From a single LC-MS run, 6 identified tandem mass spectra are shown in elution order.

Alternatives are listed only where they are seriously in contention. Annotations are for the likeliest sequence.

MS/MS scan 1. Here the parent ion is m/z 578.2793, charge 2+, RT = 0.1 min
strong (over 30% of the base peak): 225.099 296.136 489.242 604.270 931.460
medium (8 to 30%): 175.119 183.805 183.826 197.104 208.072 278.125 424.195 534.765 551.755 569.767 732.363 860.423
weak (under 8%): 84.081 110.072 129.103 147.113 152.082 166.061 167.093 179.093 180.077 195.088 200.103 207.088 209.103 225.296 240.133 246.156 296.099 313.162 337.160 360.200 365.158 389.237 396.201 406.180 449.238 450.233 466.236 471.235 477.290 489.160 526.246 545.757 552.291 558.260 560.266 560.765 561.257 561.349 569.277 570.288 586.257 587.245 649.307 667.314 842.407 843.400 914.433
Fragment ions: y1 175.119; y2 246.156; y3 360.200; y4 489.242; y5 604.270; y6 732.363; y7 860.423; y8 931.460; y8(2+) 466.236; y9(2+) 534.765; b2 225.099; b3 296.136; b4 424.195; b5 552.291; b6 667.314; y4-18 471.235; y5-18 586.257; y5-17 587.245; y7-18 842.407; y7-17 843.400; y8-17 914.433; y9-17(2+) 526.246; b2-18 207.088; b3-18 278.125; b4-18 406.180; b6-18 649.307; a2 197.104; a4 396.201; p-18(2+) 569.277; p-17(2+) 569.767; AQ internal 200.103; HA internal 209.103; HAQ internal 337.160; imm(K-17) 84.081; imm(H) 110.072
Best hit: SHAQKN[Deamidated]ENAR - almost certain

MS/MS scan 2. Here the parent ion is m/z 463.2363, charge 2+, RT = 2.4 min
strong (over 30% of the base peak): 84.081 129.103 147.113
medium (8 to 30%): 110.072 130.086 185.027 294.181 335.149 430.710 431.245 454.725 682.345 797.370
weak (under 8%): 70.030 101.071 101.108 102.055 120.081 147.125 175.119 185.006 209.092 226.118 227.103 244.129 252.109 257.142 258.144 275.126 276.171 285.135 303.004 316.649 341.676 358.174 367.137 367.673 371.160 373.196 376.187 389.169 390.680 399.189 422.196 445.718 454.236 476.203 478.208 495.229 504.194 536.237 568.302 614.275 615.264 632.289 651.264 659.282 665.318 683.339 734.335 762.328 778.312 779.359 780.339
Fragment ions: y1 147.113; y2 294.181; y3 431.245; y4 568.302; y5 682.345; y5(2+) 341.676; y6 797.370; y6(2+) 399.189; b2 244.129; b3 358.174; b4 495.229; b5 632.289; b5(2+) 316.649; b6 779.359; y1-18 129.103; y1-17 130.086; y2-18 276.171; y5-17 665.318; y6-17 780.339; y6-17(2+) 390.680; b2-18 226.118; b2-17 227.103; b4-17 478.208; b5-18 614.275; b5-17 615.264; b6-17 762.328; a1 101.108; p-18(2+) 454.236; p-17(2+) 454.725; NH internal 252.109; HF-28 internal 257.142; HH internal 275.126; HF internal 285.135; N[Deamidated]NH internal 367.137; NHH internal 389.169; HHF internal 422.196; N[Deamidated]NHH internal 504.194; NHHF internal 536.237; imm(K-17) 84.081; imm(H) 110.072; imm(F) 120.081
Best hit: KN[Deamidated]NHHFK - almost certain

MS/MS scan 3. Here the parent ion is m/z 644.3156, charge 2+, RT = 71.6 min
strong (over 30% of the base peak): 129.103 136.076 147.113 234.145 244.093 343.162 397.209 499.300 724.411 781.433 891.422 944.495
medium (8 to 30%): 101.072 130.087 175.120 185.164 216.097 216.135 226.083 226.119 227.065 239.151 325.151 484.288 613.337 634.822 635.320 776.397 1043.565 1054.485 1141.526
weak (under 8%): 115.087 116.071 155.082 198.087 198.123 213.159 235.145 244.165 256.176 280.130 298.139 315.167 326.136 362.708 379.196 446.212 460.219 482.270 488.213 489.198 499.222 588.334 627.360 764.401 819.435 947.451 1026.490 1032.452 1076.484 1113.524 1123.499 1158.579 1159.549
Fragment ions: y1 175.120; y4 499.300; y5 627.360; y6 724.411; y6(2+) 362.708; y7 781.433; y8 944.495; y9 1043.565; b2 244.093; b3 343.162; y4-17 482.270; y7-17 764.401; b2-18 226.083; b2-17 227.065; b3-18 325.151; b3-17 326.136; b4-18 488.213; b4-17 489.198; a1 101.072; a2 216.097; a3 315.167; p-18(2+) 634.822; p-17(2+) 635.320; GP internal 155.082; PQ-28 internal 198.123; PQ internal 226.119; imm(Y) 136.076
Best hit: QDVYGPQPQVR as its M+1 isotope - highly likely
Likely co-fragmented peptide: VRIDEYDYSK (2+, m/z 644.31): y1 147.113; y2 234.145; b2 256.176; y3 397.209; b4 484.288; b6 776.397; b7 891.422; y8 1032.452; b8 1054.485

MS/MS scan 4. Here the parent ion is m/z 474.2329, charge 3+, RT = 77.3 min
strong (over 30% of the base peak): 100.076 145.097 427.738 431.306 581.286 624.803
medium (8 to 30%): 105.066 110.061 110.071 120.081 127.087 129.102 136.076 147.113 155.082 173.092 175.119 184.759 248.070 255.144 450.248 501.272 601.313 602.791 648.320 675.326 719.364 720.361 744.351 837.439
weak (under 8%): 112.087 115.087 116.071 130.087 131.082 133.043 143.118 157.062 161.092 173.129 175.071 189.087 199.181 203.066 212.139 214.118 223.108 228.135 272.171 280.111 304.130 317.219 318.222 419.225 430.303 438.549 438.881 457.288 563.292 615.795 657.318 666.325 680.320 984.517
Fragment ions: y1 175.119; y2 272.171; y5 601.313; y7(2+) 427.738; y8(2+) 501.272; y9(2+) 581.286; y10(2+) 624.803; y11(2+) 675.326; b2 173.092; y2-17 255.144; y7-17 837.439; y7-17(2+) 419.225; y8-17 984.517; y10-18(2+) 615.795; y11-18(2+) 666.325; b2-18 155.082; a2 145.097; TS-28 internal 161.092; TS internal 189.087; SC[Carbamidomethyl] internal 248.070; imm(R-17) 112.087; imm(F) 120.081; imm(C(cam)) 133.043
Best hit: ATSC[Carbamidomethyl]FPRPMTPR - almost certain

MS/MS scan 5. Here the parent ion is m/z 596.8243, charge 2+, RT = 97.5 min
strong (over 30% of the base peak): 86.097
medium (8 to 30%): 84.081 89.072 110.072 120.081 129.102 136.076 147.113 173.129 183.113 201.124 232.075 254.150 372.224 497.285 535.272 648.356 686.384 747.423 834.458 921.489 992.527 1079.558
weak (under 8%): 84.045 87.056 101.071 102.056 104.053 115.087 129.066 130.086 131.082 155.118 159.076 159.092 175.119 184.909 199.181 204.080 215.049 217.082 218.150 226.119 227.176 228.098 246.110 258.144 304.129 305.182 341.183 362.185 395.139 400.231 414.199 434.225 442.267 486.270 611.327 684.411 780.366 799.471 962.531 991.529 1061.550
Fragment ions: y1 147.113; y2 218.150; y3 305.182; y4 434.225; y5 535.272; y6 648.356; y7 747.423; y8 834.458; y9 921.489; y10 992.527; y11 1079.558; b2 201.124; y1-18 129.102; y1-17 130.086; y11-18 1061.550; b2-18 183.113; b3-18 254.150; b4-18 341.183; a2 173.129; SA-28 internal 131.082; SA internal 159.076; ES internal 217.082; SAS-18 internal 228.098; SAS internal 246.110; imm(E-18) 84.045; imm(K-17) 84.081; imm(L/I) 86.097; imm(E) 102.056
Best hit: ISASSVLTESAK - almost certain

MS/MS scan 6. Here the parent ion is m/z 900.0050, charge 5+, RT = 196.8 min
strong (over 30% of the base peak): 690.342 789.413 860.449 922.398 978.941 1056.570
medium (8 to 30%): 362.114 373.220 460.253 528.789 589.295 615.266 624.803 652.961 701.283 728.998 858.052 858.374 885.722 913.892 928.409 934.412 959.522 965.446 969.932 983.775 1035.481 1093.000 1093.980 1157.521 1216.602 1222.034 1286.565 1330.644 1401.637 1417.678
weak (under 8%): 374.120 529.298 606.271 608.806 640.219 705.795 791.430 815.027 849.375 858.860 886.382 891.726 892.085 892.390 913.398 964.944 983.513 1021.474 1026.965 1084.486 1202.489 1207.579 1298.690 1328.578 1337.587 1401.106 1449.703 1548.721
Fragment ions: y3 373.220; y4 460.253; y5 589.295; y6 690.342; y7 789.413; y8 860.449; y9 959.522; y10 1056.570; y10(2+) 528.789; y11 1216.602; y11(2+) 608.806; y12 1330.644; y13 1417.678; y14 1548.721; b6 701.283; b10 1202.489; b12(2+) 705.795; b15(2+) 858.374; b16(2+) 922.398; b16(3+) 615.266; b17(2+) 978.941; b17(3+) 652.961; b18(2+) 1035.481; b19(2+) 1093.000; b19(3+) 728.998; b20(2+) 1157.521; b21(2+) 1222.034; b21(3+) 815.027; b22(2+) 1286.565; b22(3+) 858.052; b23(3+) 891.726; b24(2+) 1401.106; b24(3+) 934.412; b16-18(2+) 913.398; b16-17(2+) 913.892; b17-18(2+) 969.932; b18-17(2+) 1026.965; b19-17(2+) 1084.486; b23-17(2+) 1328.578; SNC[Carbamidomethyl] internal 362.114; EED internal 374.120
Best hit: ENREGDKEEDHAGTFQIIDEEETQFMSNC[Carbamidomethyl]PVAVTESTPR - almost certain

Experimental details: Material from Homo sapiens was analysed. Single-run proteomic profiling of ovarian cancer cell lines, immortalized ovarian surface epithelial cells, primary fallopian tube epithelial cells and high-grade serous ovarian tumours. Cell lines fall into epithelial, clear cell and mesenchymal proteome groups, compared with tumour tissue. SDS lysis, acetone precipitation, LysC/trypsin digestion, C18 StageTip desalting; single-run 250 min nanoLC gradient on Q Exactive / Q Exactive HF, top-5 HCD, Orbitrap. The sample: material: high-grade serous ovarian tumour tissue; clinical group: high-grade serous ovarian cancer. The peptides come from proteins digested with trypsin. Method used for fragmentation: HCD.